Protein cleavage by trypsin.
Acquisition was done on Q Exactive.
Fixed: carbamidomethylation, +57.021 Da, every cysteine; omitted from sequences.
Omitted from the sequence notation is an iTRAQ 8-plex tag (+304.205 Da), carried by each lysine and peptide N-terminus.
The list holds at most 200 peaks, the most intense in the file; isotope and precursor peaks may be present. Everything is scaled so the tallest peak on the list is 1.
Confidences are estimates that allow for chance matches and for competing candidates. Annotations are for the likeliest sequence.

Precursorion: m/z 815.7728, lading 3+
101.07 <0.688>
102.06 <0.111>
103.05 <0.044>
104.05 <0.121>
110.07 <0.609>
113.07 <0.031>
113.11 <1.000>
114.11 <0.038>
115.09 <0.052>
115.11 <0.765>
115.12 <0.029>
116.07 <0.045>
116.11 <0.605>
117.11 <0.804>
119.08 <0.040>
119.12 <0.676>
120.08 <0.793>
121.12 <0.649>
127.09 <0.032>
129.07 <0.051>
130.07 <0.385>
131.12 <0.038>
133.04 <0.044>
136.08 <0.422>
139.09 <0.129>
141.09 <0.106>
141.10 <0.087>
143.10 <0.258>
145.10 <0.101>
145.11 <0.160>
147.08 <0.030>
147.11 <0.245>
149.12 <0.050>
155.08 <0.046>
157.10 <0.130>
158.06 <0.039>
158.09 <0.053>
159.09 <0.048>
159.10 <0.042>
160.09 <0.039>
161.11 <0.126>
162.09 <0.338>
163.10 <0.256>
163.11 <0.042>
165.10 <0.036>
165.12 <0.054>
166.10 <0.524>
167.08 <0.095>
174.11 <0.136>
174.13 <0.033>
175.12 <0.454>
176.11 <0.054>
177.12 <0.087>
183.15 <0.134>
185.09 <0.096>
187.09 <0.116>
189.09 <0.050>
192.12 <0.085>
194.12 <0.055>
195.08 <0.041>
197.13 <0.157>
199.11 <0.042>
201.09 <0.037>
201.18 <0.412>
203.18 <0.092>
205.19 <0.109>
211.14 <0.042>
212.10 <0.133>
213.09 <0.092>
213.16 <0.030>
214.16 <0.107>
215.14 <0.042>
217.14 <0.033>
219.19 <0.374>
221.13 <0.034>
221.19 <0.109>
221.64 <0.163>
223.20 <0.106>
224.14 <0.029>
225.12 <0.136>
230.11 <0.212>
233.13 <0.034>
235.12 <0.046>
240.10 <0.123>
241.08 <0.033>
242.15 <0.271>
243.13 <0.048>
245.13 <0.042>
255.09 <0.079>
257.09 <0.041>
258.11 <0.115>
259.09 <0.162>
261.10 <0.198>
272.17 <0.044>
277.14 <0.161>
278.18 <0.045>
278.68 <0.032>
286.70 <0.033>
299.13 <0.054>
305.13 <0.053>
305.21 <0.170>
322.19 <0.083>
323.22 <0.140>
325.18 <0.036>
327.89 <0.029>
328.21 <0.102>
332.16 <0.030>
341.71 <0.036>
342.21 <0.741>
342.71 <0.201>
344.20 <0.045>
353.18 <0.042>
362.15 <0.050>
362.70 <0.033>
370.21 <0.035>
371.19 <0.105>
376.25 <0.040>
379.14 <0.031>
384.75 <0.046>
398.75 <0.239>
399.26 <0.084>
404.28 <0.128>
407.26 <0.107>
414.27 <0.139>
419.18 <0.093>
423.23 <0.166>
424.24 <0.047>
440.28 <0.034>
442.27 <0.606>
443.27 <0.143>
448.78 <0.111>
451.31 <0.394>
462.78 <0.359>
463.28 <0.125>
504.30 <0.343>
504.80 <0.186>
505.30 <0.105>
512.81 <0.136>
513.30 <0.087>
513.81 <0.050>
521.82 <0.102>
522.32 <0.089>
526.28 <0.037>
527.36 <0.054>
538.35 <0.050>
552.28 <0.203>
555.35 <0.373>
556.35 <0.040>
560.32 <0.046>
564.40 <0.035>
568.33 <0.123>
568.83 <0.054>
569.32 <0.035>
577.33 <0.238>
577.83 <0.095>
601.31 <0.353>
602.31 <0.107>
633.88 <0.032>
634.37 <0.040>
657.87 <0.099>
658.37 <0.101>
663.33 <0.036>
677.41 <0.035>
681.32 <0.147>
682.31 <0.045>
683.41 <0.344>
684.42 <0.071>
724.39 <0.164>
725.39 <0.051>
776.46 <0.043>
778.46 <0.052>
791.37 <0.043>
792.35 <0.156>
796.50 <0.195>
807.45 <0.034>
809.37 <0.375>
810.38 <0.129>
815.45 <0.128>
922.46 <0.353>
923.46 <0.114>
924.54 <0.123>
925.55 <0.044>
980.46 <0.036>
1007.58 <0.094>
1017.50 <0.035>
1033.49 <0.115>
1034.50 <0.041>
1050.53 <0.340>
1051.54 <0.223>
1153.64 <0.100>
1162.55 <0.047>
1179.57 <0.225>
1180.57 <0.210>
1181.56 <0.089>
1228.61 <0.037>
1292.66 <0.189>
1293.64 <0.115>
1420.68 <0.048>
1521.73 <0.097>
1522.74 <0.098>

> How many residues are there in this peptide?
Peptide length = 17 residues.

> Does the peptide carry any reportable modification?
No.

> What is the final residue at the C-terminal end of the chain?
Arginine, i.e. R.

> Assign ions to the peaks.
175.12 = y1, 322.19 = y2, 423.23 = y3, 552.28 = y4, 681.32 = y5, 809.37 = y6, 922.46 = y7, 1050.53 = y8, 1179.57 = y9, 1292.66 = y10, 1420.68 = y11, 1521.73 = y12, 442.27 = b1, 221.64 = b1²⁺, 555.35 = b2, 278.18 = b2²⁺, 683.41 = b3, 342.21 = b3²⁺, 796.50 = b4, 398.75 = b4²⁺, 924.54 = b5, 462.78 = b5²⁺, 513.30 = b6²⁺, 1153.64 = b7, 577.33 = b7²⁺, 633.88 = b8²⁺, 158.09 = y1-NH3, 332.16 = y5-H2O²⁺, 791.37 = y6-H2O, 792.35 = y6-NH3, 1033.49 = y8-NH3, 1007.58 = b6-H2O, 504.30 = b6-H2O²⁺, 568.33 = b7-H2O²⁺, 414.27 = a1, 527.36 = a2, 212.10 = int(QT-H2O), 214.16 = int(LQ-CO), 215.14 = int(LE-CO), 225.12 = int(LE-H2O), 230.11 = int(QT), 240.10 = int(EQ-H2O), 241.08 = int(EE-H2O), 242.15 = int(LQ), 243.13 = int(LE), 258.11 = int(EQ), 259.09 = int(EE), 353.18 = int(QLE-H2O), 370.21 = int(QLQ), 371.19 = int(QLE), 101.07 = imm Q, 102.06 = imm E, 110.07 = imm H, 305.21 = cleaved tag, 113.11 = reporter ion, 114.11 = reporter ion, 115.11 = reporter ion, 115.12 = reporter ion, 116.11 = reporter ion, 117.11 = reporter ion, 119.12 = reporter ion, 121.12 = reporter ion, 278.68 = b2²⁺ isotope, 342.71 = b3²⁺ isotope, 424.24 = y3 isotope, 443.27 = b1 isotope, 463.28 = b5²⁺ isotope, 504.80 = b6-H2O²⁺ isotope, 505.30 = b6-H2O²⁺ 2nd isotope, 513.81 = b6²⁺ isotope, 556.35 = b2 isotope, 568.83 = b7-H2O²⁺ isotope, 577.83 = b7²⁺ isotope, 634.37 = b8²⁺ isotope, 810.38 = y6 isotope, 923.46 = y7 isotope, 925.55 = b5 isotope, 1034.50 = y8-NH3 isotope, 1051.54 = y8 isotope, 1180.57 = y9 isotope, 1522.74 = y12 isotope

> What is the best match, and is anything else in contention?
HLQLQTQLEQLQEETFR [0.99]

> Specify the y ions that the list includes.
y1, y2, y3, y4, y5, y6, y7, y8, y9, y10, y11 and y12.

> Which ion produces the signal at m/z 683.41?
The ion observed at m/z 683.41 is b3. It represents the first 3 residues (HLQ), charge 1+.

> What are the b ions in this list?
b1, b2, b3, b4, b5, b6, b7 and b8.

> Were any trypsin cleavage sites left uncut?
No.